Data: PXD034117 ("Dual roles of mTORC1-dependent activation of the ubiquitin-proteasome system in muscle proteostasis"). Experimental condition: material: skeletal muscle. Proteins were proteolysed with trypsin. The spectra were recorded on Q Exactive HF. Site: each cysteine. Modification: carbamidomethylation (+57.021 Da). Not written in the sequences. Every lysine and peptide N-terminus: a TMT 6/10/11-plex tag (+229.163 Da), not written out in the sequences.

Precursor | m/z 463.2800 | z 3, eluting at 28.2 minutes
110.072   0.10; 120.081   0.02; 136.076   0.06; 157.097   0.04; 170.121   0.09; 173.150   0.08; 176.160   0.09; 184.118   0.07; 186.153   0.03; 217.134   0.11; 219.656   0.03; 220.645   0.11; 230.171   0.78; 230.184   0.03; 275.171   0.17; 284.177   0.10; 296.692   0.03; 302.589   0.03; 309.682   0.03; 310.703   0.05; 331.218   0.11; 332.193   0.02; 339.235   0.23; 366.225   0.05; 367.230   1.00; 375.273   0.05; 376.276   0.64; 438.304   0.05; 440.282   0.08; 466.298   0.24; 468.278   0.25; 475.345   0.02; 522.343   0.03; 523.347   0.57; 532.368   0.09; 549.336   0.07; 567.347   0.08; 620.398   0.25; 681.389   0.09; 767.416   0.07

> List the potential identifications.
HVTNSPFK 90%

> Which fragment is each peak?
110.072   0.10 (H immonium); 120.081   0.02 (F immonium); 136.076   0.06 (?); 157.097   0.04 (?); 170.121   0.09 (?); 173.150   0.08 (?); 176.160   0.09 (?); 184.118   0.07 (b1(2+)); 186.153   0.03 (?); 217.134   0.11 (?); 219.656   0.03 (?); 220.645   0.11 (?); 230.171   0.78 (whole tag); 230.184   0.03 (?); 275.171   0.17 (b3-18(2+)); 284.177   0.10 (b3(2+)); 296.692   0.03 (?); 302.589   0.03 (?); 309.682   0.03 (?); 310.703   0.05 (y3(2+)); 331.218   0.11 (?); 332.193   0.02 (b4-18(2+)); 339.235   0.23 (a1); 366.225   0.05 (?); 367.230   1.00 (b1); 375.273   0.05 (?); 376.276   0.64 (y1); 438.304   0.05 (a2); 440.282   0.08 (?); 466.298   0.24 (b2); 468.278   0.25 (?); 475.345   0.02 (?); 522.343   0.03 (?); 523.347   0.57 (y2); 532.368   0.09 (?); 549.336   0.07 (b3-18); 567.347   0.08 (b3); 620.398   0.25 (y3); 681.389   0.09 (b4); 767.416   0.07 (?)

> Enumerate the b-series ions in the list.
b1, b2, b3 and b4.

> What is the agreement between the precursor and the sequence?
The calculated value is m/z 463.2748, and the resulting error is +11.3 ppm.

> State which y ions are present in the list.
y1, y2 and y3.